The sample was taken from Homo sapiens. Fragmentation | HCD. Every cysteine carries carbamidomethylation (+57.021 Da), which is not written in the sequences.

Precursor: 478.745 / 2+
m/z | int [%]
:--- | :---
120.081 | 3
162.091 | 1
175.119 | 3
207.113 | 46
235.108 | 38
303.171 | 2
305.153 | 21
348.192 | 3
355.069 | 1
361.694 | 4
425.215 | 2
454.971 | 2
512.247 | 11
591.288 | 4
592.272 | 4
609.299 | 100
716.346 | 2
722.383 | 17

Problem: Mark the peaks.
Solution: imm. F at 120.08, y1 at 175.12, a2 at 207.11, b2 at 235.11, y5^2 at 305.15, b3 at 348.19, y6^2 at 361.69, y3 at 425.22, y4 at 512.25, y5-18 at 591.29, y5-17 at 592.27, y5 at 609.30, y6 at 722.38

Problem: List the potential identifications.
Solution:
  SFLPSSYR [99%]

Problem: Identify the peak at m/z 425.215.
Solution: Peak at m/z 425.215, assigned y3: the last 3 residues (SYR), charge 1+.